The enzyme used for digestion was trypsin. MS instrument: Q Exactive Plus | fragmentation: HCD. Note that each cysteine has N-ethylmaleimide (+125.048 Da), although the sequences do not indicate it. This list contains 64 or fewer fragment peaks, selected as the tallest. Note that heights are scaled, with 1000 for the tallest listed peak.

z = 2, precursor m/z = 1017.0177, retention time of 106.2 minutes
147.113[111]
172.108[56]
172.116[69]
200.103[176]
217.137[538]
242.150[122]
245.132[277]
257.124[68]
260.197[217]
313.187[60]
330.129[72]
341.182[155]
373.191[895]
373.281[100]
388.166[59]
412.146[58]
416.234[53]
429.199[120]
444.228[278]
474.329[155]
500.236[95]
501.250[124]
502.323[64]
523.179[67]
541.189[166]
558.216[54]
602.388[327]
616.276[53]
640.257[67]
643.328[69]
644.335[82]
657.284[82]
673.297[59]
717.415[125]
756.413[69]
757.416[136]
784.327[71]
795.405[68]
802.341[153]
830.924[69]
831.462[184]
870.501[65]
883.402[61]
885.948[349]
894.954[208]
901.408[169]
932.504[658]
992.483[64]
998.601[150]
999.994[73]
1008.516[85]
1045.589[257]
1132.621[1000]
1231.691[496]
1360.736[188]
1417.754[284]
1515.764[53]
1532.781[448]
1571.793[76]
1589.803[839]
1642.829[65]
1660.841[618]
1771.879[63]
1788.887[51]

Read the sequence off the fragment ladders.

Precursor (2+) at m/z 1017.0177: neutral mass 2032.021 Da.

y ladder (C-terminus first), start = water + proton (19.018):
y1 147.113: +128.095 = K
y2 260.197: +113.084 = L/I
y3 373.281: +113.084 = L/I
y4 474.329: +101.048 = T
y(n) 602.388: +128.059 = a gap that fits Q, or A + G (order open)
y(n) 717.415: +115.027 = D
y(n) 831.462: +114.047 = N
y(n) 932.504: +101.042 = T
y(n) 1045.589: +113.085 = L/I
y(n) 1132.621: +87.032 = S
y(n) 1231.691: +99.070 = V
y(n) 1360.736: +129.045 = E
y(n) 1417.754: +57.018 = G
y(n) 1532.781: +115.027 = maybe D
y(n) 1589.803: +57.022 = G
y(n) 1660.841: +71.038 = A
y(n) 1788.887: +128.046 = Q
How far from the last y ion to MH+? 244.14 = a gap that fits F + P, or L/I + M (order open)

The b-ion series, read from the N-terminus, with a start of 1.007 (one proton):
b2 245.132: +244.125 = a gap that fits F + P, or L/I + M (order open)
b3 373.191: +128.059 = Q
b4 444.228: +71.037 = A
b5 501.250: +57.022 = G
b6 616.276: +115.026 = maybe D
b7 673.297: +57.021 = G
b8 802.341: +129.044 = E
b9 901.408: +99.067 = V

Sequence with mass gaps: [gap 244.125]QAG[gap 115.026]GEVSLTND[gap 128.059]TLLK. Each L may be isoleucine.

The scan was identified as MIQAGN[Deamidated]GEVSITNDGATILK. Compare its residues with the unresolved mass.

- MI: calculated 244.125, observed 244.125
- N[Deamidated]: calculated 115.027, observed 115.026
- GA: calculated 128.059, observed 128.059
Its calculated mass is 2032.015 Da, and the precursor gives 2032.021.

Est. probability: 99%
What each peak is: 147.113: y1, 172.108: QA-CO internal, 200.103: QA internal, 217.137: a2, 242.150: IQ internal, 245.132: b2, 257.124: QAG internal, 260.197: y2, 313.187: IQA internal, 373.191: b3, 373.281: y3, 416.234: a4, 444.228: b4, 474.329: y4, 501.250: b5, 602.388: y6, 616.276: b6, 673.297: b7, 717.415: y7, 784.327: b8-H2O, 795.405: y16^2, 802.341: b8, 830.924: y17^2, 831.462: y8, 883.402: b9-H2O, 885.948: y18-H2O^2, 894.954: y18^2, 901.408: b9, 932.504: y9, 1045.589: y10, 1132.621: y11, 1231.691: y12, 1360.736: y13, 1417.754: y14, 1515.764: y15-NH3, 1532.781: y15, 1571.793: y16-H2O, 1589.803: y16, 1642.829: y17-H2O, 1660.841: y17, 1771.879: y18-NH3, 1788.887: y18